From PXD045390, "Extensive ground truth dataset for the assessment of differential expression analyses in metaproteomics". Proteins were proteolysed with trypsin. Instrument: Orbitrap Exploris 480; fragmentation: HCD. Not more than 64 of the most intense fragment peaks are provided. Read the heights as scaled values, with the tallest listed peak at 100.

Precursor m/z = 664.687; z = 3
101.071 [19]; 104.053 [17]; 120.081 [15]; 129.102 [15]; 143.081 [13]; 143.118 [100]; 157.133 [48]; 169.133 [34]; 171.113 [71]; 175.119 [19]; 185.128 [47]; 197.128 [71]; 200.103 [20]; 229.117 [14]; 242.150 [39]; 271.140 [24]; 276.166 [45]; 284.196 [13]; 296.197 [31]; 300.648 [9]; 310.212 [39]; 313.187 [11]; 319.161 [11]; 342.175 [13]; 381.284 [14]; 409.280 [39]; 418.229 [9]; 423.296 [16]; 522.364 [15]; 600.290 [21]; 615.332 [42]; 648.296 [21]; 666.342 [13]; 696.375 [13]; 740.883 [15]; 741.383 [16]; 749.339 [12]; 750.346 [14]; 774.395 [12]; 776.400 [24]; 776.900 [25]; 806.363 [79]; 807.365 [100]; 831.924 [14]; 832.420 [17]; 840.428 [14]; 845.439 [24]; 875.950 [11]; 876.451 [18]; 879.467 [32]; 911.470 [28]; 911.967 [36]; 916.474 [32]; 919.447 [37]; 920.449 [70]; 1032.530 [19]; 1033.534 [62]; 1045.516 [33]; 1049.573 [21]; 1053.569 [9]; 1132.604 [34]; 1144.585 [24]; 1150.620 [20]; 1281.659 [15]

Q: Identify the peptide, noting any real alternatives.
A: AVAAQAAQMTGIGQDIYKR
Estimated probability: 90%

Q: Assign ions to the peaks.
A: 101.071 = imm Q, 104.053 = imm M, 143.118 = a2, 171.113 = b2, 175.119 = y1, 242.150 = b3, 271.140 = internal AAQ, 313.187 = b4, 342.175 = internal AAQA, 740.883 = y13^2, 741.383 = y13^2 isotope, 776.400 = y14^2, 776.900 = y14^2 isotope, 840.428 = y15^2, 875.950 = y16^2, 876.451 = y16^2 isotope, 879.467 = y7, 911.470 = y17^2, 911.967 = y17^2 isotope, 1049.573 = y9, 1132.604 = y10-H2O, 1150.620 = y10, 1281.659 = y11
Likely interfering peptide: VPVLIGTGAEDTR (2+), giving 197.128 = b2, 276.166 = y2, 296.197 = b3, 409.280 = b4, 522.364 = b5, 648.296 = y6, 749.339 = y7, 806.363 = y8, 919.447 = y9, 1032.530 = y10